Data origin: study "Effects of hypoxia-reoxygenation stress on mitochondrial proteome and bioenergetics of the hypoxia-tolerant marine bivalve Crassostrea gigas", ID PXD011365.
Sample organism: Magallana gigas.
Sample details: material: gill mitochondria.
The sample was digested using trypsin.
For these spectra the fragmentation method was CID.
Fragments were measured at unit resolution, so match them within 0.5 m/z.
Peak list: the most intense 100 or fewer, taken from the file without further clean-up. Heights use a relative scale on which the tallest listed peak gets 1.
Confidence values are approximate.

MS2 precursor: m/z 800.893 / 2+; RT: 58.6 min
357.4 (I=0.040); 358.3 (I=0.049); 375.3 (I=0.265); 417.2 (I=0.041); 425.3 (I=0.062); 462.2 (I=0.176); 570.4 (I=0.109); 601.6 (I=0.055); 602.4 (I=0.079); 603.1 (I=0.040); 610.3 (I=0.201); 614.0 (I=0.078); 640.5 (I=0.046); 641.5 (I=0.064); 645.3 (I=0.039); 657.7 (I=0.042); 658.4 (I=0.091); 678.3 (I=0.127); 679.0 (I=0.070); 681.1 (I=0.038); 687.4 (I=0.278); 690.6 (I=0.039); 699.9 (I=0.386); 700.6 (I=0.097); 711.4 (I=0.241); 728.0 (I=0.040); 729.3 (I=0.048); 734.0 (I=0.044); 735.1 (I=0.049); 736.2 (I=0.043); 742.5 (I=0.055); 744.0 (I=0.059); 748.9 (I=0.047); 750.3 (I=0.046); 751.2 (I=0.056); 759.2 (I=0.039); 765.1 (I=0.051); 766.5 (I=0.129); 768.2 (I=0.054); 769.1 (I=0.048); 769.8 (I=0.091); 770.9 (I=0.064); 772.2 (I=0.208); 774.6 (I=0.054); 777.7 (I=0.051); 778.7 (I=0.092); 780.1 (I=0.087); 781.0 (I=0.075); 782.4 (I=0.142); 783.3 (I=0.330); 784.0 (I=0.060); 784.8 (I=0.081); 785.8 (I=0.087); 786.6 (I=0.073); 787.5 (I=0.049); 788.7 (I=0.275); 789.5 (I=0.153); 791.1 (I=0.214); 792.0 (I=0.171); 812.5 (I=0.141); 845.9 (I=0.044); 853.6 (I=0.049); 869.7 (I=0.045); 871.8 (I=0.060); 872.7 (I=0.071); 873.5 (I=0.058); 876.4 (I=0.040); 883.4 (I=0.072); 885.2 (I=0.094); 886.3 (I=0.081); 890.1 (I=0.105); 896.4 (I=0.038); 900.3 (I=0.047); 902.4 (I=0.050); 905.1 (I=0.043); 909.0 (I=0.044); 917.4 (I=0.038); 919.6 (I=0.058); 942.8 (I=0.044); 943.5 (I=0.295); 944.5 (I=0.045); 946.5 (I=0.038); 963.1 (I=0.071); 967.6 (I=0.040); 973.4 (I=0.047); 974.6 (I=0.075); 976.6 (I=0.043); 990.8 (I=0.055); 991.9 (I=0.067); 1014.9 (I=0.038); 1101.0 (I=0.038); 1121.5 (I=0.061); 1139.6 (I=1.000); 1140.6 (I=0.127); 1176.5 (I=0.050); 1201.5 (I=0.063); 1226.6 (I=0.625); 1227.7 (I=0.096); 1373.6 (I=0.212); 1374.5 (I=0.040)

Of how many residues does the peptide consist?
Peptide length = 14 residues.

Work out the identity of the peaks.
1139.6: y10, 1226.6: y11, 943.5: y8, 687.4: y12++, 375.3: b3, 711.4: y6, 1373.6: y12, 610.3: y5, 462.2: b4, 812.5: y7, 1140.6: y10 isotope, 570.4: y10++, 1227.7: y11 isotope, 658.4: b6, 641.5: b6-NH3, 425.3: y3, 1121.5: y10-H2O, 1176.5: b11, 358.3: b3-NH3, 973.4: b9-H2O, 640.5: b6-H2O, 944.5: y8 isotope, 1374.5: y12 isotope

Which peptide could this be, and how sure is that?
1. NLFSPVMTTGQYSR [confident]

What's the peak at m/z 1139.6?
It is y10 at m/z 1139.6: the last 10 residues (PVMTTGQYSR), charge 1+.